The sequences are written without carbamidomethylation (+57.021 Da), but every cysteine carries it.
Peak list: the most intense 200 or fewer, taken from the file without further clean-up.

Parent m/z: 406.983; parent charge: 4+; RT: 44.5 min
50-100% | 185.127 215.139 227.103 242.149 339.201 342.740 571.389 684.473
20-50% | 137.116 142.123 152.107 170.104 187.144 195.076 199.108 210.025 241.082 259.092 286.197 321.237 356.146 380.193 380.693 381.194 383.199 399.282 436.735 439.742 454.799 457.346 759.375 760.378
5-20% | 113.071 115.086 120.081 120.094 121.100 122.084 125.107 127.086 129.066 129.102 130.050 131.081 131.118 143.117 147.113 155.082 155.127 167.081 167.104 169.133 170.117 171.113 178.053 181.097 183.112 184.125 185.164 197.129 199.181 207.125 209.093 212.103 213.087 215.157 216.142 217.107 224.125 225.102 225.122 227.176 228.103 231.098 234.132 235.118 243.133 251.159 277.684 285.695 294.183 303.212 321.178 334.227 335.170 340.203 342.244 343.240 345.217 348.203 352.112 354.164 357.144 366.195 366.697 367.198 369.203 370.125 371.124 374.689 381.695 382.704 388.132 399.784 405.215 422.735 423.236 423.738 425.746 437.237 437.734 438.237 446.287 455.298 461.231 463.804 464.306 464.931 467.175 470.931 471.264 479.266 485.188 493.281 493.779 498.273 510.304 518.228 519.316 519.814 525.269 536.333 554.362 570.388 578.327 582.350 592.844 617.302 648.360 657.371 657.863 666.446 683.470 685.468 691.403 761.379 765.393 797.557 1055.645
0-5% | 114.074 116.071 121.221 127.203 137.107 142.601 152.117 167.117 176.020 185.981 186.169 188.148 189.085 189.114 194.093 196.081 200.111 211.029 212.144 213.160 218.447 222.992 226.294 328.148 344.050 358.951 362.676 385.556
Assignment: LTPEEEEILNK[+8.0142]K[+8.0142]R[+10.0083]
Assignment confidence: 0.99
Mods: a heavy SILAC label on K11, a heavy SILAC label on K12 and a heavy SILAC label on R13
Molecular formula: C51[13C]18H119N11[15N]8O24
Taxon: Homo sapiens
Annotated peaks:
167.117 → y1-H2O
185.127 → y1
187.144 → a2
188.148 → a2 13C
197.129 → b2-H2O
215.139 → b2
216.142 → b2 13C
277.684 → y4-NH3²⁺
286.197 → y4²⁺
294.183 → b3-H2O
321.237 → y2
328.148 → int TPE
334.227 → y5-NH3²⁺
342.740 → y5²⁺
343.240 → y5²⁺ 13C
356.146 → int PEE
370.125 → int EEE-H2O
388.132 → int EEE
399.282 → y6²⁺
399.784 → y6²⁺ 13C
454.799 → y7-H2O²⁺
455.298 → y7-H2O²⁺ 13C
457.346 → y3
463.804 → y7²⁺
464.306 → y7²⁺ 13C
470.931 → y11³⁺
471.264 → y11³⁺ 13C
485.188 → int PEEE
519.316 → y8-H2O²⁺
519.814 → y8-H2O²⁺ 13C
554.362 → y4-NH3
571.389 → y4
592.844 → y9²⁺
648.360 → y10-H2O²⁺
657.371 → y10²⁺
684.473 → y5
797.557 → y6
1055.645 → y8

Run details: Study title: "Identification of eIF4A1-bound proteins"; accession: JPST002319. The specimen is from Homo sapiens. The digesting enzyme was trypsin. Analysis was carried out on Q Exactive.